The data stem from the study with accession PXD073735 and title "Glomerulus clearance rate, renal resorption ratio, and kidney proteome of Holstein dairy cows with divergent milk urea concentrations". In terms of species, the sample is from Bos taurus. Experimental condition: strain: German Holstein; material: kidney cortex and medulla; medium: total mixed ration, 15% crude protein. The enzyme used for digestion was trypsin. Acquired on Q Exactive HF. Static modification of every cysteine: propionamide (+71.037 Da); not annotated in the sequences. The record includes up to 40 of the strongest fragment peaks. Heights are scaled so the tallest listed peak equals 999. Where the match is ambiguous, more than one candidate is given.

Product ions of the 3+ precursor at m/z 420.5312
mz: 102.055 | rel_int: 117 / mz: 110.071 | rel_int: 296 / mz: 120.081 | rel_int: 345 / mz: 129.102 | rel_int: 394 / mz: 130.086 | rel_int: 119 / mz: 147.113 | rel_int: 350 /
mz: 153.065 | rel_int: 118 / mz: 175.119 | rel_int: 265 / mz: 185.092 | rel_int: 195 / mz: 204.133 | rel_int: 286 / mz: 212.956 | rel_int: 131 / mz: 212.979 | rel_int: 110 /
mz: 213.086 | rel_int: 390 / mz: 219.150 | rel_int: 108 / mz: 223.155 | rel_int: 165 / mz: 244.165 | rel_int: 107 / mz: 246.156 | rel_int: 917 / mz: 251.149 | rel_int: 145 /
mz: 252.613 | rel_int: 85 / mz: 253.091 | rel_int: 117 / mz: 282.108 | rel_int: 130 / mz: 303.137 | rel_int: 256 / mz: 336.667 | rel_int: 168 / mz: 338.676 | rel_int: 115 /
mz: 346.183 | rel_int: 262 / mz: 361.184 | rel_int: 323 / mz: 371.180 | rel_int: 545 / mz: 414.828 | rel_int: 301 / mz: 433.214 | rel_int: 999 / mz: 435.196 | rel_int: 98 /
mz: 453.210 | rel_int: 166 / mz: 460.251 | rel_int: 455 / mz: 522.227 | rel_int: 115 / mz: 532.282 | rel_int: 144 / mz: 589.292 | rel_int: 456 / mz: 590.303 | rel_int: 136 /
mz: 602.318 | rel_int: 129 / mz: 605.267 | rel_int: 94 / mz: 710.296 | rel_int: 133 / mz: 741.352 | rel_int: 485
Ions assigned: 175.12: y1+ +R, 346.18: y4+ +GGG, 433.21: y5+ +S, 532.28: y6+ +V, 253.09: b2+ +HD, 453.21: b4+ +VT, 435.20: b4-H2O+, 710.30: b6-H2O+, 110.07: Imm-H
Top hit: HDVTCTVSGGGR
P(correct): 99%
Alternative assignments: n/a
PTMs: only the fixed ones | Calculated monoisotopic mass: 1258.5724 Da | Precursor mass error: -0.5 ppm | Bond coverage: 6 of 11 | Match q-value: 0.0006 | Source protein: Small ribosomal subunit protein uS9m (MRPS9, Q58DQ5) | Organism: Bos taurus | Precursor neutral mass: 1258.572 Da | Order not shown by the fragments: H1-D2, V3-T4, C5-T6